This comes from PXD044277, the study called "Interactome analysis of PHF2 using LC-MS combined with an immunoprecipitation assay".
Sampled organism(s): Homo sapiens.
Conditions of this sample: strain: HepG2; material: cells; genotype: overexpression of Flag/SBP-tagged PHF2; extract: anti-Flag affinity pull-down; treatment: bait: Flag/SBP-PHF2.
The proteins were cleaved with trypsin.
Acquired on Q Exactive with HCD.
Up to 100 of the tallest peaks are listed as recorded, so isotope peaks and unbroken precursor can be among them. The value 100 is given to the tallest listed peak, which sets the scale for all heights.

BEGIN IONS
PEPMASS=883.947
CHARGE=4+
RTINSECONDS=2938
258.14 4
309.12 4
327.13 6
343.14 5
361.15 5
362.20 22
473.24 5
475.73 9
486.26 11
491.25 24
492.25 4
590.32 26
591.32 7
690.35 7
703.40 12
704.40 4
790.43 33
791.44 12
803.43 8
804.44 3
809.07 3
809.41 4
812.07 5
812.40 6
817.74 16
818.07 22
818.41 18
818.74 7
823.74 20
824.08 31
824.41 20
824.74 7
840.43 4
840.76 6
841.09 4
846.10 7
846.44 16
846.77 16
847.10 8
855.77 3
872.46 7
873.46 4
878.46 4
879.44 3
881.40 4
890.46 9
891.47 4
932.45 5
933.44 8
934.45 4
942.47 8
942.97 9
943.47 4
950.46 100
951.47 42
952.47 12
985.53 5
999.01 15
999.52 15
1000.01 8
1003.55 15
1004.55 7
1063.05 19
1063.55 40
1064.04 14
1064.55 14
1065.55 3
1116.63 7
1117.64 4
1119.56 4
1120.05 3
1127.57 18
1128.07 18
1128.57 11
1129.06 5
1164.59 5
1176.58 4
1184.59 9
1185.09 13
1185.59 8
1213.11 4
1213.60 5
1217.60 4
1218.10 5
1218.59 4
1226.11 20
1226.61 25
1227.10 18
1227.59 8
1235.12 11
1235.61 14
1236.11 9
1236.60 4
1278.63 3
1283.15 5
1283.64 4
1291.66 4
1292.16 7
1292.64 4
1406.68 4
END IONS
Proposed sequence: KELDGFLSILC(+57.02)NNLHELQENTIC(+57.02)SLVESQK via the M+1 peak
Assignment confidence: 99%
Modified residues: carbamidomethylation on C11 and carbamidomethylation on C23; Bonds covered: 19 of 29; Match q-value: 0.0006; From protein: Kinesin-like protein KIF11 (KIF11, P52732); Position in protein: 673-702; Species: Homo sapiens; Precursor neutral mass: 3531.759 Da (M+1 peak)
Ions assigned: 258.14 b2, 343.14 IC(+57.02)S-H2O internal, 361.15 IC(+57.02)S internal, 362.20 y3, 473.24 y4-H2O, 475.73 y8 2+, 486.26 b4, 491.25 y4, 492.25 y4 13C, 590.32 y5, 591.32 y5 13C, 690.35 b6, 703.40 y6, 704.40 y6 13C, 790.43 y7, 791.44 y7 13C, 803.43 b7, 823.74 b21 3+, 824.08 b21 3+ 13C, 824.41 b21 3+ 13C2, 824.74 b21 3+ 13C3, 872.46 b8-H2O, 873.46 b8-H2O 13C, 879.44 parent-NH3 4+, 890.46 b8, 891.47 b8 13C, 932.45 y8-H2O, 933.44 y8-NH3, 934.45 y8-NH3 13C, 942.47 b16 2+, 942.97 b16 2+ 13C, 943.47 b16 2+ 13C2, 950.46 y8, 951.47 y8 13C, 952.47 y8 13C2, 985.53 b9-H2O, 999.01 b17 2+, 999.52 b17 2+ 13C, 1000.01 b17 2+ 13C2, 1003.55 b9, 1004.55 b9 13C, 1063.05 b18 2+, 1063.55 y9, 1064.55 y9 13C, 1065.55 y9 13C2, 1116.63 b10, 1117.64 b10 13C, 1127.57 b19 2+, 1128.07 b19 2+ 13C, 1128.57 b19 2+ 13C2, 1129.06 b19 2+ 13C3, 1164.59 y10, 1184.59 b20 2+, 1185.09 b20 2+ 13C, 1185.59 b20 2+ 13C2, 1226.11 b21-H2O 2+, 1226.61 b21-H2O 2+ 13C, 1227.10 b21-H2O 2+ 13C2, 1235.12 b21 2+, 1235.61 b21 2+ 13C, 1236.11 b21 2+ 13C2, 1236.60 b21 2+ 13C3, 1278.63 y11, 1283.15 b22-NH3 2+, 1283.64 b22-NH3 2+ 13C, 1291.66 b22 2+, 1292.16 b22 2+ 13C, 1406.68 b24-NH3 2+